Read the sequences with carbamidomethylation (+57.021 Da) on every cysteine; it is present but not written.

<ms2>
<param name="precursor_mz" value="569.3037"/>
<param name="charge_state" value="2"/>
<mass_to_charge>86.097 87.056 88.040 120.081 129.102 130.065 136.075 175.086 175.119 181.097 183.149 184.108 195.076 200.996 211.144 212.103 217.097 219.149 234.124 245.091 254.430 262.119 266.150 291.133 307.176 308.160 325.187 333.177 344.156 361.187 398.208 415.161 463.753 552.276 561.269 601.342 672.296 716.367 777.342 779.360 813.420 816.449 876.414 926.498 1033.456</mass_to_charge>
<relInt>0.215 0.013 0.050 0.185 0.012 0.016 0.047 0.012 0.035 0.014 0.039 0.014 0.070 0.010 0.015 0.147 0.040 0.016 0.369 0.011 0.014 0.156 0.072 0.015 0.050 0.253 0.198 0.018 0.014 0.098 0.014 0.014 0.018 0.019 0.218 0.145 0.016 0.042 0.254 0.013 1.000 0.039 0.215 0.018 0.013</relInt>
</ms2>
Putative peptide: NPLPDAQNIR
P(correct): 0.99
Runners-up: none in contention
Elemental formula: C48H80N16O16 | Monoisotopic mass: 1136.5938 Da | Precursor mass error: -0.9 ppm | Explained intensity: 55% | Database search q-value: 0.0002 | Source protein: Thypedin (NEMVEDRAFT_v1g238389, A7RHW3) | Order not fixed by the main ion series: N1-P2, A6-I9
Fragment annotation: y1 175.119, y5 601.342, y6 716.367, y7 813.420, y8 926.498, y8++ 463.753, b2 212.103, b3 325.187, y7-H2O++ 398.208, b2-NH3 195.076, b3-H2O 307.176, b3-NH3 308.160, a1 87.056, a2 184.108, internal PL-CO 183.149, internal PL 211.144, imm. L/I 86.097, imm. D 88.040

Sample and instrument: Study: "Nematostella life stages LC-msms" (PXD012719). Species: Nematostella vectensis. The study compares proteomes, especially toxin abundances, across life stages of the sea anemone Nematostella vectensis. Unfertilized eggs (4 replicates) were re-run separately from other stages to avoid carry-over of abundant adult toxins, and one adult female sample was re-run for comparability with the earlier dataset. The protease here was trypsin. Data were collected on Q Exactive. Fragment peaks have been charge-reduced to 1+ wherever their charge could be determined.